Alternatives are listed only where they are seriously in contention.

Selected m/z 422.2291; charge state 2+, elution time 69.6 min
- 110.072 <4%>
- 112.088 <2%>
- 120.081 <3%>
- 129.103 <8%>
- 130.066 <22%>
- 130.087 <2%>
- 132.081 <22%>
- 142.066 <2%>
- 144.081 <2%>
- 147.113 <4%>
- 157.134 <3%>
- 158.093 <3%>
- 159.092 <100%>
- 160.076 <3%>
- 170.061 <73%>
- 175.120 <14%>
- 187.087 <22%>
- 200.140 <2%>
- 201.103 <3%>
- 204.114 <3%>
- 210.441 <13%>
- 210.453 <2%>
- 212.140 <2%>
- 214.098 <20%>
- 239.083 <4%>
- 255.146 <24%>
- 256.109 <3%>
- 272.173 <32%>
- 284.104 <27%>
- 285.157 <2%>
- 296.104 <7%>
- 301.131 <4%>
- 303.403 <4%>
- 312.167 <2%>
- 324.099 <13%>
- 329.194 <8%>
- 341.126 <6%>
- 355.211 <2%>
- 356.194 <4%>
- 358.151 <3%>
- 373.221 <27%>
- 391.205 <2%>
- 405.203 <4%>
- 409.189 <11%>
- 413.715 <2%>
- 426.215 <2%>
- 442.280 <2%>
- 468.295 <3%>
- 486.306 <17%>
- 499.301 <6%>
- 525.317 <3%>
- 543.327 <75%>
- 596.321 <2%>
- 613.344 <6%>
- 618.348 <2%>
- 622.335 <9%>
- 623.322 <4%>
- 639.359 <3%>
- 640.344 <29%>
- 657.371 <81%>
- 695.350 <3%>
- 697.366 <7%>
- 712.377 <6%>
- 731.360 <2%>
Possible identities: {"WNGLTPR": "near certain, 99%"}
Modified residues: none | Formula: C38H58N12O10 | Theoretical neutral mass: 842.4399 Da | Error: +4.5 ppm | Intensity explained: 59% | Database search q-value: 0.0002 | Protein: Phosphate carrier protein, mitochondrial (Mpcp2, Q9XZE4) | Observed mass: 842.444 Da | Specificity: one end was not made by the enzyme
Peak annotations:
159.092,W immonium
657.371,y6
543.327,y5
272.173,y2
640.344,y6-17
373.221,y3
284.104,b2-17
255.146,y2-17
486.306,y4
175.120,y1
341.126,b3-17
301.131,b2
356.194,y3-17
358.151,b3
639.359,y6-18
158.093,y1-17
525.317,y5-18
468.295,y4-18
285.157,internal NGL
413.715,precursor-17(2+)
355.211,y3-18
112.088,R-17 immonium

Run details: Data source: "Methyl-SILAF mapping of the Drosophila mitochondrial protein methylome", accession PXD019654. Sampled organism(s): Drosophila melanogaster. The protein sample was treated with trypsin for digestion. Method used for fragmentation: HCD.